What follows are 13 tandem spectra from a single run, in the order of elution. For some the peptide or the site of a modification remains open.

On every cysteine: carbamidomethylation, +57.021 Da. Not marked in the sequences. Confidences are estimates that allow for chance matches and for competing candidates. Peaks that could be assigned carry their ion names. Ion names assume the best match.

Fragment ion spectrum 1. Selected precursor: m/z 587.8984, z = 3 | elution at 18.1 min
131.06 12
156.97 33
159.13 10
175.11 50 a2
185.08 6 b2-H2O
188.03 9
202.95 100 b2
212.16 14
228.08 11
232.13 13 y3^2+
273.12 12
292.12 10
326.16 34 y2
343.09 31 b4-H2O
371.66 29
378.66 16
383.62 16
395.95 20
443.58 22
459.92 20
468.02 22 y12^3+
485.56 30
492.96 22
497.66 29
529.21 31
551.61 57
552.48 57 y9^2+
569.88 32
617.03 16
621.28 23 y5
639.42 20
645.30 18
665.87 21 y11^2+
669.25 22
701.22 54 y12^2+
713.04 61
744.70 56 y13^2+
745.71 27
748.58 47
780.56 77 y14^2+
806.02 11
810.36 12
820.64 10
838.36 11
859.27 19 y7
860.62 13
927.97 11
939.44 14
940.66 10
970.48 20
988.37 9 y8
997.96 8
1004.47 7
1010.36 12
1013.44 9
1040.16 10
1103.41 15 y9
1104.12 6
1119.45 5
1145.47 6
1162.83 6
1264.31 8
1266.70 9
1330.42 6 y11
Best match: SDASANLDEHTASHM[+15.9949]C
Confidence: 98%
Competing matches: none in contention
Precursor error: +0.2 ppm
Specificity: one end was not made by the enzyme

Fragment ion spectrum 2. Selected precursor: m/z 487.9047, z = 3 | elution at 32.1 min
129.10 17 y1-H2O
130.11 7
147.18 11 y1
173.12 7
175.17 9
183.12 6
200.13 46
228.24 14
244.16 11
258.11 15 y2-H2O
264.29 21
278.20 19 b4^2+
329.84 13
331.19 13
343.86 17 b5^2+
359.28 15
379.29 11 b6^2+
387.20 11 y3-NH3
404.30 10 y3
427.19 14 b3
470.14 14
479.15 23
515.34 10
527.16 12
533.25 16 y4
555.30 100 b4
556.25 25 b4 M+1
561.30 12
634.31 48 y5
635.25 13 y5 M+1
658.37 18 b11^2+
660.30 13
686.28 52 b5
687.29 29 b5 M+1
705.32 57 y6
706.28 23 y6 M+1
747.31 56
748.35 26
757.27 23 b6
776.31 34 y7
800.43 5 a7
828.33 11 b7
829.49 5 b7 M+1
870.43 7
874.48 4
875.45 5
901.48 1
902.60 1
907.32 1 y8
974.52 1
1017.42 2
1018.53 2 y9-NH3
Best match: [+42.0106]-IRDQMAATEQEK
Confidence: 85%
Competing matches: none in contention
Precursor error: -0.5 ppm

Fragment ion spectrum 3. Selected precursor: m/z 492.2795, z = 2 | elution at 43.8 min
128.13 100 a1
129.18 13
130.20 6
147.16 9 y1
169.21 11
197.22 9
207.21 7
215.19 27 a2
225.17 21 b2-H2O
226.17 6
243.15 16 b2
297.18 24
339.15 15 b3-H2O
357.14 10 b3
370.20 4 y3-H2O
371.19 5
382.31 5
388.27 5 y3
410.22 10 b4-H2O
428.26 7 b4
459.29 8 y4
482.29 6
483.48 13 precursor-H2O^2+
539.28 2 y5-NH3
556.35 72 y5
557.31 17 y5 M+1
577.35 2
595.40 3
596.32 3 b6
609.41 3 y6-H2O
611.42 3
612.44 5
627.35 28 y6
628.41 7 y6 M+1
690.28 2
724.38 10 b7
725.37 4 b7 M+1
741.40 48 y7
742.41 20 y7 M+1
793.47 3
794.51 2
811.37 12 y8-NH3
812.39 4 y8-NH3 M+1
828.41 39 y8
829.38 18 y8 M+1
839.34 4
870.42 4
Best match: [+42.0106]-ISNAPAQIK
Confidence: 85%
Competing matches: none in contention
Precursor error: -0.3 ppm

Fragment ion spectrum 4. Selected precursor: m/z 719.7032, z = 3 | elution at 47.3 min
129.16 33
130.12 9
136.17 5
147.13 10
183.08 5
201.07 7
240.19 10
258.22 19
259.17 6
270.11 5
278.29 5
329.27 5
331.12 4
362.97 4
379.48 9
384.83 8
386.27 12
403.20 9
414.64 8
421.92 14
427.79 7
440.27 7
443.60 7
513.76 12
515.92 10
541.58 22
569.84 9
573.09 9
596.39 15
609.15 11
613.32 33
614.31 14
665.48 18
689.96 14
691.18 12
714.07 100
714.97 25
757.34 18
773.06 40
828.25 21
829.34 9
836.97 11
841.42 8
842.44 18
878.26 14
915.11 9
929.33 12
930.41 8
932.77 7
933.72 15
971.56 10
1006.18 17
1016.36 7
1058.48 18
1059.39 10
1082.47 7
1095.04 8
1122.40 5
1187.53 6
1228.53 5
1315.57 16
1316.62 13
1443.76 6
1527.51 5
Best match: unidentified

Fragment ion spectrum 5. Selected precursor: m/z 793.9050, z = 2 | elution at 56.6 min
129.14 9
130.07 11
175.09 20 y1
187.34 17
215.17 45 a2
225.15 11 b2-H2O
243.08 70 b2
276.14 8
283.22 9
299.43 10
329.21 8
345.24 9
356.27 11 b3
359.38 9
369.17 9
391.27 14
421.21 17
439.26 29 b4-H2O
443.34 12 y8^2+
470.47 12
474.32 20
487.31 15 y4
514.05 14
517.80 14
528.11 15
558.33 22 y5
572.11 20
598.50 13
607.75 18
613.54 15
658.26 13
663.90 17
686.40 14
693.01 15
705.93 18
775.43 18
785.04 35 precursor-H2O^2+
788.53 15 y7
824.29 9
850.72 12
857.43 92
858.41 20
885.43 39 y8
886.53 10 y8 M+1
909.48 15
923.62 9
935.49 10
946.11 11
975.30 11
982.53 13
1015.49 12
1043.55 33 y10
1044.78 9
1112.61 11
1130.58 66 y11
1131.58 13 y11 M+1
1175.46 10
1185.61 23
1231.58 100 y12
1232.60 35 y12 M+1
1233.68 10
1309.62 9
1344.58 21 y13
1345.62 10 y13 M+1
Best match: EIITSGTPS[+27.9949]DAAIQR
Confidence: 85%
Competing matches: none in contention
Precursor error: +0.4 ppm

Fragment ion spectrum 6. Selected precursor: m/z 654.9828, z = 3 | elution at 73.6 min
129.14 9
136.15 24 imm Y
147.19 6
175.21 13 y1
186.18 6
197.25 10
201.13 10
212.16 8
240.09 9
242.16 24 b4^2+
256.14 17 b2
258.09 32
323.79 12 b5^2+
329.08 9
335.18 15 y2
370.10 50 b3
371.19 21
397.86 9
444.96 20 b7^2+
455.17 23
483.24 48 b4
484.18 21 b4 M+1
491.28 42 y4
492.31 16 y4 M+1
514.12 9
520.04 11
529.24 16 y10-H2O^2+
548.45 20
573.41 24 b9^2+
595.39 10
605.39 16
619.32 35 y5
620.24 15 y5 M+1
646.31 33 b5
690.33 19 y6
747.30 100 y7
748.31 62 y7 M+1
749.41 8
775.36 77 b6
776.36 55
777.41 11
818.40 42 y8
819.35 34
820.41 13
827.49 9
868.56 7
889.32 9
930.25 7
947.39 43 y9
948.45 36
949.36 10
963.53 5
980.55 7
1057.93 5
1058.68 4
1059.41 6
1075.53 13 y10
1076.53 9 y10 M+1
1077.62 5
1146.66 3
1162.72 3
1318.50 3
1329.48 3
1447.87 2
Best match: [+26.0157]-TQNIYELQEAGAQGVCR
Confidence: 90%
Competing matches: none in contention
Precursor error: +0.0 ppm

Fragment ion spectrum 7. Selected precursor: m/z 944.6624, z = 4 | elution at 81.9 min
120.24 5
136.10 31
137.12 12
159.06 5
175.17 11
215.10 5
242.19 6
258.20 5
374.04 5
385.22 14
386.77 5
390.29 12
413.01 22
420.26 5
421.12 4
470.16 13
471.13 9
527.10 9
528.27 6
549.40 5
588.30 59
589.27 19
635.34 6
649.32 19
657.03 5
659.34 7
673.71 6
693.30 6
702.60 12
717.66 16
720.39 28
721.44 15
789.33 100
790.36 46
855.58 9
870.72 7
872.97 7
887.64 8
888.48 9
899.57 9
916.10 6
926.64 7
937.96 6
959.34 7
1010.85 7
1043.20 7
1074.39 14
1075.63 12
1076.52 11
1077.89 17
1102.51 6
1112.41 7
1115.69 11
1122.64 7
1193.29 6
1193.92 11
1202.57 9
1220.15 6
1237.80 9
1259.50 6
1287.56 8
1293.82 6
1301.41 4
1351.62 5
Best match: unassigned

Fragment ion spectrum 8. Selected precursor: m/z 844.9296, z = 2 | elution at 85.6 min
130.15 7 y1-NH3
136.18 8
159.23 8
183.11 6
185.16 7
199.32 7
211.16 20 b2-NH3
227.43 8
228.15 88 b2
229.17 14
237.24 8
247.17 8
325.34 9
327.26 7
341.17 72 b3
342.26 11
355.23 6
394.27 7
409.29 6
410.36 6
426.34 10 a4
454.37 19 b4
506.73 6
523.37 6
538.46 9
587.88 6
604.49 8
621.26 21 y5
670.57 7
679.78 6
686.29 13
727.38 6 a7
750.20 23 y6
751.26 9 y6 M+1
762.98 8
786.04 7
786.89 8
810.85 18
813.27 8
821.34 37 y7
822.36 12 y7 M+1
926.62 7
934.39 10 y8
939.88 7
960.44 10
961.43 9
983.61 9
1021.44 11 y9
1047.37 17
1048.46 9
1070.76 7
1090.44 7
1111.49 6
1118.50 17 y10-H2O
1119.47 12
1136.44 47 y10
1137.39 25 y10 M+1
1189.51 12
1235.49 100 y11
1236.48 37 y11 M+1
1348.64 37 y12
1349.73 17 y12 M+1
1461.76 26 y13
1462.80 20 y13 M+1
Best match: VQLIVS[+27.9949]SIAENDNMK
Confidence: 80%
Competing matches: VQLIVSS[+27.9949]IAENDNMK, 10%

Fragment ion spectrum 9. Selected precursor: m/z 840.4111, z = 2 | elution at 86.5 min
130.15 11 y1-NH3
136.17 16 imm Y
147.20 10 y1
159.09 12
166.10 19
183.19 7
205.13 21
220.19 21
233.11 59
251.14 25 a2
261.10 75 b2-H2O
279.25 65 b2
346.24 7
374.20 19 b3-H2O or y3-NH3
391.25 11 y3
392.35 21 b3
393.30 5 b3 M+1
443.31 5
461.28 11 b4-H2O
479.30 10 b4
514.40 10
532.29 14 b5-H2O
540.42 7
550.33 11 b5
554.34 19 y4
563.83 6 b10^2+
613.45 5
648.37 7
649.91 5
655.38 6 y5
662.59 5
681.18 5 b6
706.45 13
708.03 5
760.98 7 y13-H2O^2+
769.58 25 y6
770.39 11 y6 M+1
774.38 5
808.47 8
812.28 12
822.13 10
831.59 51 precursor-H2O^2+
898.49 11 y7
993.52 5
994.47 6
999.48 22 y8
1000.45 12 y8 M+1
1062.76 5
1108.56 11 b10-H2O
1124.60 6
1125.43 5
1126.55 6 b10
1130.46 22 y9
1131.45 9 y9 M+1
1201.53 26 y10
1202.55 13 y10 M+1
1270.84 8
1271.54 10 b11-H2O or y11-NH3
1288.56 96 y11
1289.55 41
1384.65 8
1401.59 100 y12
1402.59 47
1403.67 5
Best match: [+42.0106]-VHLSAMTENTYLMK
Confidence: 75%
Competing matches: none in contention

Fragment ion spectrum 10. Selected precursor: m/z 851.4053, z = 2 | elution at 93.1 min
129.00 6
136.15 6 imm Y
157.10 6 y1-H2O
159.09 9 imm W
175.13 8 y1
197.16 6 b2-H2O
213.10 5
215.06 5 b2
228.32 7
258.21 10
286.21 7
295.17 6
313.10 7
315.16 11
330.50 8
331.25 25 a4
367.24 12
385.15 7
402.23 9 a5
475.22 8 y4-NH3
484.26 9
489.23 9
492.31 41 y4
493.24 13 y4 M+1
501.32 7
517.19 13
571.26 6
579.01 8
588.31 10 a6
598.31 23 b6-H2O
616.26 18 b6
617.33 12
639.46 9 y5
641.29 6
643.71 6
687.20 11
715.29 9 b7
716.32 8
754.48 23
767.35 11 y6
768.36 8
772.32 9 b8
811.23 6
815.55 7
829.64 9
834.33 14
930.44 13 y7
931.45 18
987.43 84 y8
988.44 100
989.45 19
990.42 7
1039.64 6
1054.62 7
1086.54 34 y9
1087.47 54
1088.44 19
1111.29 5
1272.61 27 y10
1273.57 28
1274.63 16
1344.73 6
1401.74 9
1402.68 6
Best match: VN[+0.9840]SGAWVGYQFPGYR
Confidence: 90%
Competing matches: none in contention
Precursor error: +0.8 ppm

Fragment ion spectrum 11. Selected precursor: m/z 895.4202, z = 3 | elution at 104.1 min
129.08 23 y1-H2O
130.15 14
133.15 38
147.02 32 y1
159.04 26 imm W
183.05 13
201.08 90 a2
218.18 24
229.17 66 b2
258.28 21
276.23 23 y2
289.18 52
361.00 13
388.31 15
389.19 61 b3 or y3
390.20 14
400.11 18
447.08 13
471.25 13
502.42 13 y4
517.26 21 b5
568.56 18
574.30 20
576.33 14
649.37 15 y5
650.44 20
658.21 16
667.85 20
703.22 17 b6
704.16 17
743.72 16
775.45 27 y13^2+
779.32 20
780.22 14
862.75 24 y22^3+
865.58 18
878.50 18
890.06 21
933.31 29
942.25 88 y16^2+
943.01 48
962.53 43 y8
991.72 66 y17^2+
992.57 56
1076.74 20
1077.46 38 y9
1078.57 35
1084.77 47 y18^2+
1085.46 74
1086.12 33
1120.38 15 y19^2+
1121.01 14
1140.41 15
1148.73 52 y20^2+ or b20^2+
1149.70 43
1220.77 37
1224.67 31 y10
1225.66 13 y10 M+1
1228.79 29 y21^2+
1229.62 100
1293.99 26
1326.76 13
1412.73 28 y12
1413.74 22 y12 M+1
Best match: VECGAWVGFEHSTFN[+0.9840]GQQFILEK
Confidence: 95%
Competing matches: none in contention
Precursor error: +0.4 ppm

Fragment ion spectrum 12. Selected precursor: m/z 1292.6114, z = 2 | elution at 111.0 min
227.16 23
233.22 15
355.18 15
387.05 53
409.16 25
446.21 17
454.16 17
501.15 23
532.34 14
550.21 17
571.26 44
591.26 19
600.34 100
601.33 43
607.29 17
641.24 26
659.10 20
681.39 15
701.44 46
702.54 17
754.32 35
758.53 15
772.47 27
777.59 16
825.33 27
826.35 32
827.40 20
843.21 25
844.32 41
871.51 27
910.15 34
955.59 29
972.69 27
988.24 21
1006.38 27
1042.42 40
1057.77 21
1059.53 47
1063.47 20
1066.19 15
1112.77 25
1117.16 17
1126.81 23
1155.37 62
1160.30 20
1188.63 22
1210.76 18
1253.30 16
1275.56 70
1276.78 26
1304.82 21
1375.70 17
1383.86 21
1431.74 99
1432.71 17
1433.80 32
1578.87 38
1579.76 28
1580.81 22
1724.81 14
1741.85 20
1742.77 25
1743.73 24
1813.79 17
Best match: none found

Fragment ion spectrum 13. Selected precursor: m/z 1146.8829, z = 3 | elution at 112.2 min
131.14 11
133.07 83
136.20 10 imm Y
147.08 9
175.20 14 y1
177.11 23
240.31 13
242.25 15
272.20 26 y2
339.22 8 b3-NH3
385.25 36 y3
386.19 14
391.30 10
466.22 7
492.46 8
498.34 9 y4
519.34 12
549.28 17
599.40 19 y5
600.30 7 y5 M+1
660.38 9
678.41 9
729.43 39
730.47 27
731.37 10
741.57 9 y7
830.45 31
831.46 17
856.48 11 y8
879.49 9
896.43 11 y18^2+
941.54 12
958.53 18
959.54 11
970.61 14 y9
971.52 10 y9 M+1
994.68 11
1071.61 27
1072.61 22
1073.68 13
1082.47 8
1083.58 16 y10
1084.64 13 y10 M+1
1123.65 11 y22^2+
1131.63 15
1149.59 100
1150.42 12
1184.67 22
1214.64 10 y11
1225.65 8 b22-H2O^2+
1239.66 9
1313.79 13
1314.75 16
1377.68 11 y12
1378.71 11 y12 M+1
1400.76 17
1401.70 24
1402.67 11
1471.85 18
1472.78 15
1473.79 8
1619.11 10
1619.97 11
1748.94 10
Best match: AFHMDYYYTPLMIGAAGSAYMINDAATILPR as its M+1 isotope
Confidence: 90%
Competing matches: none in contention

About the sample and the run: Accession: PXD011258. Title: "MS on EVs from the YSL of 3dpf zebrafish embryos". In terms of species, the sample is from Danio rerio. The study characterises extracellular vesicles (exosomes) in zebrafish using CD63-pHluorin as a marker. EVs from cultured zebrafish fibroblasts were profiled first. Then EVs from dissociated 3 dpf embryos expressing CD63-pHluorin in the yolk syncytial layer were enriched by GFP-trap and compared with a background pull-down from non-expressing control embryos. Conditions of this sample: material: extracellular vesicles. Proteolysis: trypsin. MS2 spectra: HCD, acquired on LTQ Orbitrap. The fragment scans are low resolution (about ±0.5 m/z).